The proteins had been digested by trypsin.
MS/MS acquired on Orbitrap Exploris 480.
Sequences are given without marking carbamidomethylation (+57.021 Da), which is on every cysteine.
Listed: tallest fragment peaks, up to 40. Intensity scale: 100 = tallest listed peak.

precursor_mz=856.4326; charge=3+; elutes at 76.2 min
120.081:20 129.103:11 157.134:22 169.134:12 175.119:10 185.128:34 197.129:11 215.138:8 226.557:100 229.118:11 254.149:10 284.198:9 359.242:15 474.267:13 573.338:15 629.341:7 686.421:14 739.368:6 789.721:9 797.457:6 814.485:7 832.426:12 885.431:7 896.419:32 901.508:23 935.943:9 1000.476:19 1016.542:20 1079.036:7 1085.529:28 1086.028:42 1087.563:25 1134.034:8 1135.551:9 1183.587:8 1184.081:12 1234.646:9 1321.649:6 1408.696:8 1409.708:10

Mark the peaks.
175.119 -> y1 +R, 359.242 -> y3 +AL, 474.267 -> y4 +D, 573.338 -> y5 +V, 686.421 -> y6 +L, 814.485 -> y7 +Q, 901.508 -> y8 +S, 1016.542 -> y9 +D, 1087.563 -> y10 +A, 1234.646 -> y11 +F, 1408.696 -> y13 +SS, 185.128 -> b2 +AL, 284.198 -> b3 +V, 797.457 -> y7-NH3, 1134.034 -> y21-NH3^2+, 1183.587 -> y22-NH3^2+, 157.134 -> a2, 229.118 -> internal VE, 120.081 -> imm(F), 1184.081 -> y22-NH3^2+ M+1, 1409.708 -> y13 M+1

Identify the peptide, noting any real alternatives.
1. ALVENGGDKFQSSFADSQLVDALR (high, 99%)